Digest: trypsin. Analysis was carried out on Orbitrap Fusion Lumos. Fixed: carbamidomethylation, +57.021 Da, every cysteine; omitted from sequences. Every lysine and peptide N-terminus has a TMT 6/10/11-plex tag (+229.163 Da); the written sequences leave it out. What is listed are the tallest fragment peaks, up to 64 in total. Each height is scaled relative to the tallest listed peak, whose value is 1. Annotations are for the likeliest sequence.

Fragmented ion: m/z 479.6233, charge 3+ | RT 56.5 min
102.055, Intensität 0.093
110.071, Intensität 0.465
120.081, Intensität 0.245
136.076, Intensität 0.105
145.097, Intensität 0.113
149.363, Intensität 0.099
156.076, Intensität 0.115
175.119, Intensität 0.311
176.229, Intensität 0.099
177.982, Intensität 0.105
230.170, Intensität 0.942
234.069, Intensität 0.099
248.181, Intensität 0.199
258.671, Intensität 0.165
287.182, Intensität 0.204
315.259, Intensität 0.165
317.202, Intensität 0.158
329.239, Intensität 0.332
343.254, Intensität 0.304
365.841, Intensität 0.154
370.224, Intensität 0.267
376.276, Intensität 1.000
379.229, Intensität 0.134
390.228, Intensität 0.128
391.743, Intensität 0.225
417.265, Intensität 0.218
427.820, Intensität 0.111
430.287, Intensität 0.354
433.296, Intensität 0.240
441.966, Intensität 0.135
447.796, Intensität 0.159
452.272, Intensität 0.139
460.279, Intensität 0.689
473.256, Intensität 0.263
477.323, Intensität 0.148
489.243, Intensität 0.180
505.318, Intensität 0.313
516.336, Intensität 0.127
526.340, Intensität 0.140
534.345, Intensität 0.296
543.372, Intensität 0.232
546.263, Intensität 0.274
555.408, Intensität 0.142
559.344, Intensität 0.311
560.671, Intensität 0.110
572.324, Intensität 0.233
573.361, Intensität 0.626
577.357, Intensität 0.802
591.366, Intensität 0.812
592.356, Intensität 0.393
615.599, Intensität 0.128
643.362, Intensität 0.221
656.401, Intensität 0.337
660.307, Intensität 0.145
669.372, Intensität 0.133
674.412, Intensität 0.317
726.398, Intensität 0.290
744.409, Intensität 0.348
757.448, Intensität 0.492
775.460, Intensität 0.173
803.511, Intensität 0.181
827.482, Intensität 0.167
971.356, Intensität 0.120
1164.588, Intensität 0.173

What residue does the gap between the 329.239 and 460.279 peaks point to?
Peak-to-peak difference 131.040; matches methionine (M), residue mass 131.040.

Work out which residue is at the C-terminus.
The residue is lysine (K).

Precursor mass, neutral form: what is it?
It comes to 1435.848 Da, via (m/z − 1.00728) × 3.

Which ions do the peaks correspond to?
230.170 is intact tag | 258.671 is y3-18^2+ | 287.182 is y4-18^2+ | 329.239 is b1 | 376.276 is y1 | 460.279 is b2 | 477.323 is y2 | 516.336 is y3-18 | 534.345 is y3 | 573.361 is b3 | 591.366 is y4 | 656.401 is b4-18 | 674.412 is b4 | 757.448 is b5-18 | 775.460 is b5

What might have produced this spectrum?
VMLTTAGGTK
Conf.: secure

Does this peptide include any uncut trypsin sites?
No, none.

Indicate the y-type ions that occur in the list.
y1, y2, y3 and y4.

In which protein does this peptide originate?
Unconventional myosin-VI (MYO6, A0ABI7XDY8), residues 394 to 403.

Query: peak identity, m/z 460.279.
m/z 460.279 corresponds to b2, i.e. the first 2 residues (VM), charge 1+.